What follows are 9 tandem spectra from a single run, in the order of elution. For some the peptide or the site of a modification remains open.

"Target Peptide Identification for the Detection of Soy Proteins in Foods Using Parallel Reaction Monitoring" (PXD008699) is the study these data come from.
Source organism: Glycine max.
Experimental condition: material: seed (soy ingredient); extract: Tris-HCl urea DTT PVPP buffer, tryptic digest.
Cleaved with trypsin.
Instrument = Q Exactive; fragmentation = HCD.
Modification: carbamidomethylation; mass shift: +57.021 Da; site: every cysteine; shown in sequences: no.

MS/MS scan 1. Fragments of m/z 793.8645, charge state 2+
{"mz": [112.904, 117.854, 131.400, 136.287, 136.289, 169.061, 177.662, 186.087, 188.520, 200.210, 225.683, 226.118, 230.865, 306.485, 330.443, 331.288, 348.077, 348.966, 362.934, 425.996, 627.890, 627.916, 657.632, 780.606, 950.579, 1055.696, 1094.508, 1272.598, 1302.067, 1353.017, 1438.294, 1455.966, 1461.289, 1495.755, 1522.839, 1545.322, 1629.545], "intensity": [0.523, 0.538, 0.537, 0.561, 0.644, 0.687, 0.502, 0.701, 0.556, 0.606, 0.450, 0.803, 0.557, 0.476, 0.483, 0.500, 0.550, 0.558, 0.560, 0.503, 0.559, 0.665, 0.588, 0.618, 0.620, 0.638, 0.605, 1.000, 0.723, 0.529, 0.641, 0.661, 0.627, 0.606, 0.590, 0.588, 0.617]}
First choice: unknown

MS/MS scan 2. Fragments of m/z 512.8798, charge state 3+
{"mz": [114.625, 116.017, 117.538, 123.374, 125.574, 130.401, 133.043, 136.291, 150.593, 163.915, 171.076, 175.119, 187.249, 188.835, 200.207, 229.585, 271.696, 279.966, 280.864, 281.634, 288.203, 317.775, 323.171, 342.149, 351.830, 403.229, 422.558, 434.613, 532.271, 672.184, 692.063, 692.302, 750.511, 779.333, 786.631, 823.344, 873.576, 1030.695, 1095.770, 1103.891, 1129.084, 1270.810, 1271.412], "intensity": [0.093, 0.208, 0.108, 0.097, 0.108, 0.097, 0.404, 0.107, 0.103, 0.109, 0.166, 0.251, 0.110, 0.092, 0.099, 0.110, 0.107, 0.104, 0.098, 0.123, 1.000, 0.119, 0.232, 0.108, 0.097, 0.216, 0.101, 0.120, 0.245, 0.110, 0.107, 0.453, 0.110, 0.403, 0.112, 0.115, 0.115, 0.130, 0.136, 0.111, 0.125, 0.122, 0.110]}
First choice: unknown

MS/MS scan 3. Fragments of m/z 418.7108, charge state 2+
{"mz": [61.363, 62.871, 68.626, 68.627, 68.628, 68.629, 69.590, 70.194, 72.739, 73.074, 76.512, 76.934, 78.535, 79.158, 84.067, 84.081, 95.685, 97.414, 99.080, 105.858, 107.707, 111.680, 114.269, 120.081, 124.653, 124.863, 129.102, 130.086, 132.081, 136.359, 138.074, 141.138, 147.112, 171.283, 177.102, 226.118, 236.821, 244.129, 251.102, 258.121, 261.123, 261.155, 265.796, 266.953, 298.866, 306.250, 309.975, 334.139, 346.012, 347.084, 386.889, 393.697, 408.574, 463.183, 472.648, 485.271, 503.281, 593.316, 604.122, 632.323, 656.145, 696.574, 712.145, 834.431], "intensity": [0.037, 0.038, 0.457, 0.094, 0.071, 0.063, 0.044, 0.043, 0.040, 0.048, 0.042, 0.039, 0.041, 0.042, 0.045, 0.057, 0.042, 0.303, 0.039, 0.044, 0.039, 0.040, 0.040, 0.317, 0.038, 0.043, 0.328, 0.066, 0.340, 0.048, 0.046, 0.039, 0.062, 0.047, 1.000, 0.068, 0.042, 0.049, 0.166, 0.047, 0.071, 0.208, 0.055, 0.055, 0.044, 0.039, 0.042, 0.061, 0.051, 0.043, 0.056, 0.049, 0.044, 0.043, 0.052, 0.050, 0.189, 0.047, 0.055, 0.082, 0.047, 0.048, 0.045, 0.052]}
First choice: no confident match

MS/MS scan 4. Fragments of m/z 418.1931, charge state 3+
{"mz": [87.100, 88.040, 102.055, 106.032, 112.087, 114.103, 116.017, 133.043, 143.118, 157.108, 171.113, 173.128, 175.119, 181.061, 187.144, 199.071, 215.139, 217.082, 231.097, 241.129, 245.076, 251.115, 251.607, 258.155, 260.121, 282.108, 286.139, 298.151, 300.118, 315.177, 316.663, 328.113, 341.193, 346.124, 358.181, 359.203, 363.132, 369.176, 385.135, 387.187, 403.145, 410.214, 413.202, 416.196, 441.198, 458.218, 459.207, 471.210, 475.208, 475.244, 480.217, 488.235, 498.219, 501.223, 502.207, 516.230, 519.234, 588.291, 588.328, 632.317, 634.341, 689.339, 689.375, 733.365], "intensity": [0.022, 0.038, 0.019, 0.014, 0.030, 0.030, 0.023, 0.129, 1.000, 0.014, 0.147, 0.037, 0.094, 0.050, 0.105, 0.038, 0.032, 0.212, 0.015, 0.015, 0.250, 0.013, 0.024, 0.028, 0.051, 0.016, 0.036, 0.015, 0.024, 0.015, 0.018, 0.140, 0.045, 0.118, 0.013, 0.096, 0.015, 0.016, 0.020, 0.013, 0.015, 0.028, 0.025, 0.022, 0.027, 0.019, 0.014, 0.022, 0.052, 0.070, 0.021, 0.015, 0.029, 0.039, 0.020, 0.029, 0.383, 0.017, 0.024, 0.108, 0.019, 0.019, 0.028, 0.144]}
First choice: unassigned

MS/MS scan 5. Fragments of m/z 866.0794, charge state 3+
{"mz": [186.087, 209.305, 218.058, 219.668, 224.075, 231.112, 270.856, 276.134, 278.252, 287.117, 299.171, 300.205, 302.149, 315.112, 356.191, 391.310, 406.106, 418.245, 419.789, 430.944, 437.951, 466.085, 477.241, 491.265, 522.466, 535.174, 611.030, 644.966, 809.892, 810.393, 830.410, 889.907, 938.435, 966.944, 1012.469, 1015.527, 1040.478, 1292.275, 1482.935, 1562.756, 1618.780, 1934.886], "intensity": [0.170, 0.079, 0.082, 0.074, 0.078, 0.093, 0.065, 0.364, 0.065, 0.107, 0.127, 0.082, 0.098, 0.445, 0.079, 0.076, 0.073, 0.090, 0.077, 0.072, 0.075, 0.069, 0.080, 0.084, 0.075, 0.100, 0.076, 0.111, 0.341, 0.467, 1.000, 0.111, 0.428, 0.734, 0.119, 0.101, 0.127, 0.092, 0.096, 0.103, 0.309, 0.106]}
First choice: unassigned

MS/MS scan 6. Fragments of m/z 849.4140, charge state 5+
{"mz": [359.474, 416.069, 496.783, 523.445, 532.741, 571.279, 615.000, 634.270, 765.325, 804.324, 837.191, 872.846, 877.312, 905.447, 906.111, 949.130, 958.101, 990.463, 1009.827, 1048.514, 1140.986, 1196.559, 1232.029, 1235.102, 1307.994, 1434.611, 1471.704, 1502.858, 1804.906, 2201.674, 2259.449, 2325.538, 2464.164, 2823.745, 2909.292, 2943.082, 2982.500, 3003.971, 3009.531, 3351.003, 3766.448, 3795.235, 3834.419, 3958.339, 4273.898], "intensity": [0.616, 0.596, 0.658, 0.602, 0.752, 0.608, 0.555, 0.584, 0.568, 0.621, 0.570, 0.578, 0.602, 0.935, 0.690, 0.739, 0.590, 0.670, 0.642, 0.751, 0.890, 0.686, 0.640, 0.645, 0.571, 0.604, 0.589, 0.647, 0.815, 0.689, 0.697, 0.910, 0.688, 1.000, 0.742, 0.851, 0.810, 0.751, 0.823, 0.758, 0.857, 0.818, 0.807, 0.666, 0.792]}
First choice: unidentified

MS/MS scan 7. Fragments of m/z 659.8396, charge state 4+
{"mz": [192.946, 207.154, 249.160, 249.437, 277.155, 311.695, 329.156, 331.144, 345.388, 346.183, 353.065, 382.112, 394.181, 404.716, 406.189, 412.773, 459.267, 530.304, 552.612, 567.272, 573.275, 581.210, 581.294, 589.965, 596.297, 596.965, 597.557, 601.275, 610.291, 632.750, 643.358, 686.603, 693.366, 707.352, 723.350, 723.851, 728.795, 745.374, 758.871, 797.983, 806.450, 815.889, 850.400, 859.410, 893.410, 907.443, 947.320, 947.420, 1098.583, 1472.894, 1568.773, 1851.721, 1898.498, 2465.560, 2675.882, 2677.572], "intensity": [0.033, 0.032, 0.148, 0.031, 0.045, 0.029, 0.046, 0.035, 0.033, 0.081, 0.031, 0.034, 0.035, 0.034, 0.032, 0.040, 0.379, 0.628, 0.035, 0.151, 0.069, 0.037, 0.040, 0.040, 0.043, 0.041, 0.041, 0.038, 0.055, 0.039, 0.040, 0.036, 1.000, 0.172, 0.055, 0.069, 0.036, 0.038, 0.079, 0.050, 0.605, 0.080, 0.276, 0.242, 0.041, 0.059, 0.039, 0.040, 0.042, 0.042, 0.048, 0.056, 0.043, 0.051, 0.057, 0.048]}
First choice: KNAM(ox)FVPHYNLNANSIIYALNGR (0.90)
Peak labels: y(3) +NGR (346.183); y(4) +L (459.267); y(5) +A (530.304); y(6) +Y (693.366); y(7) +I (806.450); b(6) (707.352); b(12)^2+ (723.350); b(13)^2+ +A (758.871); b(14)^2+ +N (815.889); b(15)^2+ +S (859.410); b(15)^3+ (573.275); y(3)-17 (329.156); b(6)-64 (643.358); b(10)-17^2+ (601.275); b(15)-18^2+ (850.400); b(16)-17^2+ (907.443); internal IY-28 (249.160); internal IY (277.155); internal M(ox)FV (394.181); b(12)^2+ isotope (723.851)

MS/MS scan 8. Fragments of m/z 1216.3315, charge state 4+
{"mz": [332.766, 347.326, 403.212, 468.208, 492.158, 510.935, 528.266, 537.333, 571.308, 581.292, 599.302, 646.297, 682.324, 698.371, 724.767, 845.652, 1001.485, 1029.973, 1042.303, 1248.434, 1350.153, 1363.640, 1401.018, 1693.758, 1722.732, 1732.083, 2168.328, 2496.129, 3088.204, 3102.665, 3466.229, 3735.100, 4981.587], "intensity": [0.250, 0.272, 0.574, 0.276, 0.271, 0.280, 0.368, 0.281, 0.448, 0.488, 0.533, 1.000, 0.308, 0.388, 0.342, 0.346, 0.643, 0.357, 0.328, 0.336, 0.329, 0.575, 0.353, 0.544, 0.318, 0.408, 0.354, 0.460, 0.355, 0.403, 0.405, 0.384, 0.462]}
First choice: unknown

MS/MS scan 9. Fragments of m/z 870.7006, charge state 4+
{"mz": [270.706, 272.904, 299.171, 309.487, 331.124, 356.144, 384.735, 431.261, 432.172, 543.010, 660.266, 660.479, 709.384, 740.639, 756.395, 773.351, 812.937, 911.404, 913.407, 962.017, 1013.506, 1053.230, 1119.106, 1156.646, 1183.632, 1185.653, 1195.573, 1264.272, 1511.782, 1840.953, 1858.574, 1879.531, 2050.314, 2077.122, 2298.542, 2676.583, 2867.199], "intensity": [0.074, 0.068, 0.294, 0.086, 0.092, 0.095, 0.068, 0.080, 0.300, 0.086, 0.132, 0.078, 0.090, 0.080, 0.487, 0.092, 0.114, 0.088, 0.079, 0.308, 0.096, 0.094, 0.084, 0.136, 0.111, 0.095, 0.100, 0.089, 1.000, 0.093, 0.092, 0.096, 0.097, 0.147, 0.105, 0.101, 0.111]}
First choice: unknown